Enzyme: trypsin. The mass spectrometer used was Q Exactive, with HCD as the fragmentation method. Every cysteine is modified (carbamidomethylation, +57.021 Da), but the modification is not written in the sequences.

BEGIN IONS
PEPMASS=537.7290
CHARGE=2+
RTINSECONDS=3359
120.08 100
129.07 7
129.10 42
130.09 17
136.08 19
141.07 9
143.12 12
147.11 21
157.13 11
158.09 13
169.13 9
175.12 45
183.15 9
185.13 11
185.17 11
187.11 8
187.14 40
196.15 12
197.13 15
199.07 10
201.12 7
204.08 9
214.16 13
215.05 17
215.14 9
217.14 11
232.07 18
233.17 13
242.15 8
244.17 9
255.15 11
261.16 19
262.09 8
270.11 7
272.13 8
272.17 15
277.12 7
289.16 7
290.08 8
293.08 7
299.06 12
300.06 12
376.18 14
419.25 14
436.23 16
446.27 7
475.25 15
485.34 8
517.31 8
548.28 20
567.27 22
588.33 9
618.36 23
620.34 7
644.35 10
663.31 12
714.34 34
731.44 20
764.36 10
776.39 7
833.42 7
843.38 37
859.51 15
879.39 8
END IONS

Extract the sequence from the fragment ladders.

Precursor record: m/z 537.7290 | charge 2+ | neutral mass 1073.443 Da.

y series, read from the C-terminus, beginning at water plus a proton (19.018):
y1 175.12: +156.10 = R
y2 289.16: +114.04 = N
y3 436.23: +147.07 = F
y4 567.27: +131.04 = M
y5 714.34: +147.07 = F
y6 843.38: +129.04 = E
MH+ - last y ion: 231.07 = a gap (could be A + C(+57.02), in either order)

Combined: [gap 231.07]EFMFNR. These steps give only the mass of each gap.

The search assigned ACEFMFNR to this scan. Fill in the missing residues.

231.07 = AC[Carbamidomethyl] (calculated 231.068)
Total: 1073.442 Da calculated, 1073.443 Da from the precursor.

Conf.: 99%
Ions assigned: imm(F) (120.08) | y1 (175.12) | y6 (843.38) | y5 (714.34) | y4 (567.27) | b2 (232.07) | y3 (436.23) | y1-NH3 (158.09) | a2 (204.08) | y2-NH3 (272.13) | y2 (289.16)